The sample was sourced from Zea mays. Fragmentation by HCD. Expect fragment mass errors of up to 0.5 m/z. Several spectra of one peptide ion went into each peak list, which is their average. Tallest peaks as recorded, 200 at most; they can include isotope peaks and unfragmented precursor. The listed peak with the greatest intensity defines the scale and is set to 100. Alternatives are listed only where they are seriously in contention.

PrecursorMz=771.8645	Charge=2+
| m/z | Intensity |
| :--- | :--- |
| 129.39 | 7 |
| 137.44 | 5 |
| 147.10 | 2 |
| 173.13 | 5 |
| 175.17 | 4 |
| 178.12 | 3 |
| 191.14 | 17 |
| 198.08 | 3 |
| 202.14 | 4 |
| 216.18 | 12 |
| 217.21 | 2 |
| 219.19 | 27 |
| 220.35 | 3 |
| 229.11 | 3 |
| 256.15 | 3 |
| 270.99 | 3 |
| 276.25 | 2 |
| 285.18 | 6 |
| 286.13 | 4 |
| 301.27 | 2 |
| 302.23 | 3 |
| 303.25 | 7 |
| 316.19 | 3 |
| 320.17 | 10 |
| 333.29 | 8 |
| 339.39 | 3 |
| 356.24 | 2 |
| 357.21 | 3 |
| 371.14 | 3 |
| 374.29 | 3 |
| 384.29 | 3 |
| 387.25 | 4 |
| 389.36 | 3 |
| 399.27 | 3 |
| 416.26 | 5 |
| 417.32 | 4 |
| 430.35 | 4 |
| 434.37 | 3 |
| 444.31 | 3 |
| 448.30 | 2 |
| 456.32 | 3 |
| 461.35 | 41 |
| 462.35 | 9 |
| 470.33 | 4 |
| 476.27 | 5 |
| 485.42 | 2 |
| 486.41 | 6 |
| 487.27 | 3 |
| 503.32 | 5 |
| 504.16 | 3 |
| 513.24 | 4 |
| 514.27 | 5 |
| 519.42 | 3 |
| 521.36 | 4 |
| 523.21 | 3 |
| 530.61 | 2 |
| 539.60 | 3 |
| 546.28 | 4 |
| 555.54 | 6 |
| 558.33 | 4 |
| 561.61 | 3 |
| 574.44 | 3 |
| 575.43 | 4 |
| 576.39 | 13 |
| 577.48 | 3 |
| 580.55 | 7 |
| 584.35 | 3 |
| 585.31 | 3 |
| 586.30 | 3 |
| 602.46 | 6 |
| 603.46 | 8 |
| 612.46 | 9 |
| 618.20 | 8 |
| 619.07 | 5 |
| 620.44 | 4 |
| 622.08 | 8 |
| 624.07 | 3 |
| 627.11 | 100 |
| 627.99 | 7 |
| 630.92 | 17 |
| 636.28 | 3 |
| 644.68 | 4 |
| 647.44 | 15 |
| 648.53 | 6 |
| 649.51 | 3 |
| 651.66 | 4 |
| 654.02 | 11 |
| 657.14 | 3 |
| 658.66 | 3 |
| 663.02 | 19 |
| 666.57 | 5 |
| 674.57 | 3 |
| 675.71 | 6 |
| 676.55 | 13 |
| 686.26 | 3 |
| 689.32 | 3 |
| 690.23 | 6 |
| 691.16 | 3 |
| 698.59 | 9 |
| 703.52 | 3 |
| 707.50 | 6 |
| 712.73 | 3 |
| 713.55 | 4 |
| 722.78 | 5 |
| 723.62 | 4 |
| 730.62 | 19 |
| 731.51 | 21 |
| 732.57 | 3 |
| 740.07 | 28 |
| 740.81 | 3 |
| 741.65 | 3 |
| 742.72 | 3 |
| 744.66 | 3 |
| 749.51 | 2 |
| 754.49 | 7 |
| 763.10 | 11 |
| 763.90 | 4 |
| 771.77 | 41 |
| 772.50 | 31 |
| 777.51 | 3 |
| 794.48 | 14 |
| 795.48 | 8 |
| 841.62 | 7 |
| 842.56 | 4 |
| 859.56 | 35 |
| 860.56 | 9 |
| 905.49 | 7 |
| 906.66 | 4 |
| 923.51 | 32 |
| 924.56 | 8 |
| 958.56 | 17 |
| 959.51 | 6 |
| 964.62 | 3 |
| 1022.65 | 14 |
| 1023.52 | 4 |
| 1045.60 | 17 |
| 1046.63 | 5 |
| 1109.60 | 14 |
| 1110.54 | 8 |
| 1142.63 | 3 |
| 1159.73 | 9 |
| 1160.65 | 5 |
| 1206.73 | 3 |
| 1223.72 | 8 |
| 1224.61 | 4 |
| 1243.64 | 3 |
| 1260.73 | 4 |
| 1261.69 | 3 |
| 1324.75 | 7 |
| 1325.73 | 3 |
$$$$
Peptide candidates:
* FATNSVEM[+15.9949]ADGTRK (very high, 99%)
Chemical formula: C63H103N19O24S | Calculated monoisotopic mass: 1541.7144 Da | Share of listed intensity explained: 36% | Order taken from the database: G11-T12
Identified fragments:
147.10  y1
303.25  y2
461.35  y4
576.39  y5
647.44  y6
794.48  y7
923.51  y8
1022.65  y9
1109.60  y10
1223.72  y11
612.46  y11++
1324.75  y12
663.02  y12++
698.59  y13++
219.19  b2
320.17  b3
434.37  b4
521.36  b5
620.44  b6
749.51  b7
444.31  y4-NH3
558.33  y5-H2O
905.49  y8-H2O
654.02  y12-H2O++
302.23  b3-H2O
416.26  b4-H2O
503.32  b5-H2O
602.46  b6-H2O
731.51  b7-H2O
191.14  a2
763.10  precursor-H2O++
462.35  y4 M+1
577.48  y5 M+1
648.53  y6 M+1
732.57  b7-H2O M+1
795.48  y7 M+1
906.66  y8-H2O M+1
924.56  y8 M+1
1023.52  y9 M+1
1110.54  y10 M+1
1224.61  y11 M+1
1325.73  y12 M+1